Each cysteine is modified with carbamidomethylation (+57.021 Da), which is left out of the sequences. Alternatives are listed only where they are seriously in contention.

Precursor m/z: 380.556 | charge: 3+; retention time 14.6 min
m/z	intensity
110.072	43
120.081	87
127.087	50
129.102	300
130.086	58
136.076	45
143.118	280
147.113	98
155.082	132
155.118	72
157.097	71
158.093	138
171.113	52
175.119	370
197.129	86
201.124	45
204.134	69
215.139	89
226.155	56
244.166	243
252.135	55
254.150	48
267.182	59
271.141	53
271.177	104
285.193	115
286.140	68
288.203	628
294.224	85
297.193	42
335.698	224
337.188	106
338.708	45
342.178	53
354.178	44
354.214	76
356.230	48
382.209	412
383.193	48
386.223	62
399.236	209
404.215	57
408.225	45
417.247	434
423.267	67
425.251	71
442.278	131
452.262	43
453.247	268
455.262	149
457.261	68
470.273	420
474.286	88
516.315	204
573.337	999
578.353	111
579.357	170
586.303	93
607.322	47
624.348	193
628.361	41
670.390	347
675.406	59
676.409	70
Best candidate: KGVNAPGVEIR
Probability: 99%
Mods: none; Theoretical neutral mass: 1138.6459 Da; Explained intensity: 67%; Backbone bonds with an ion: 8 of 10; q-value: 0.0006; Stretches of unproven order: K1-V3
Peak labels:
127.087,internal-PG-CO
129.102,internal-GV-CO
155.082,internal-PG
157.097,internal-GV
158.093,y1-NH3
175.119,y1
254.150,internal-PGV
267.182,b3-H2O
271.141,internal-GVN
271.177,y2-NH3
285.193,b3
286.140,internal-GVE
288.203,y2
335.698,y6++
342.178,internal-GVNA
382.209,b4-NH3
383.193,internal-PGVE
399.236,b4
417.247,y3
442.278,a5
452.262,b5-H2O
453.247,b5-NH3
470.273,b5
516.315,y4
573.337,y5
607.322,b7-NH3
624.348,b7
670.390,y6

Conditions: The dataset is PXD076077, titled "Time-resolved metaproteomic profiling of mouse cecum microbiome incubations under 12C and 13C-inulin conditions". The proteins underwent trypsin digestion. Measured on Orbitrap Fusion (HCD).